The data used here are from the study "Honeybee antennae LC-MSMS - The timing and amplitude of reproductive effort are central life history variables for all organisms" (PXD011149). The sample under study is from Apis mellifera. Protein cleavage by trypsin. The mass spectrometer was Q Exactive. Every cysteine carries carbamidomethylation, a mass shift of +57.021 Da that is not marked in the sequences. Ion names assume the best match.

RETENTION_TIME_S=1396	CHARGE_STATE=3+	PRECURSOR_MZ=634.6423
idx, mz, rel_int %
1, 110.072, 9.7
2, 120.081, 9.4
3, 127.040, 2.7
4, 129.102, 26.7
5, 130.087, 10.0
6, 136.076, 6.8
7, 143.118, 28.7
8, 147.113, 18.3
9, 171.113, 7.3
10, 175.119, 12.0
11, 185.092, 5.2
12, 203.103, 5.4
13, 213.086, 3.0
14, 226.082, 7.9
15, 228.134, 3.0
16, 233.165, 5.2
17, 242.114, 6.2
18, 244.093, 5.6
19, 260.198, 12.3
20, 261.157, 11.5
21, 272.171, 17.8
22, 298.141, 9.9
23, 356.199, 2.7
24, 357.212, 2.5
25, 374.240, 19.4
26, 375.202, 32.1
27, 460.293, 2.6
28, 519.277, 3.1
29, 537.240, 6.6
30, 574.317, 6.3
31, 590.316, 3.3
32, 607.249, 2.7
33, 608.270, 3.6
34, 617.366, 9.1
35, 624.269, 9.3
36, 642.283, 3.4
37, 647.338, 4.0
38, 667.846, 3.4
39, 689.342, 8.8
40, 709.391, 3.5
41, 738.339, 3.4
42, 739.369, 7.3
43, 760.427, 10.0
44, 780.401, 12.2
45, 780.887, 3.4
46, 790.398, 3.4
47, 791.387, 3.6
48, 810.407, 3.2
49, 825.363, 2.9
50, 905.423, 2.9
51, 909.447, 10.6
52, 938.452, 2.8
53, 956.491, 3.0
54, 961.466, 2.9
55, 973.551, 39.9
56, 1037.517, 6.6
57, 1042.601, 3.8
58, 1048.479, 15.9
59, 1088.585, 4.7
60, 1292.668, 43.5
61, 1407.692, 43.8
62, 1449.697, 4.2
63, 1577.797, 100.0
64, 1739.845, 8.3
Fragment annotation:
- 147.113: y1
- 374.240: y4
- 574.317: y6
- 689.342: y7
- 790.398: y8
- 961.466: y10
- 1048.479: y11
- 780.401: y16++
- 244.093: b2
- 642.283: b6
- 129.102: y1-H2O
- 130.087: y1-NH3
- 357.212: y4-NH3
- 226.082: b2-H2O
- 624.269: b6-H2O
- 738.339: b7-NH3
Potential peptides:
- ENVNQGLVSGNTDAEAGVK - confident
PTMs: none; Molecular formula: C77H128N24O32; Theoretical neutral mass: 1900.9126 Da; Precursor mass error: -4.0 ppm; Bonds covered: 10 of 18; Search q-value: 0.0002; Organism: Apis mellifera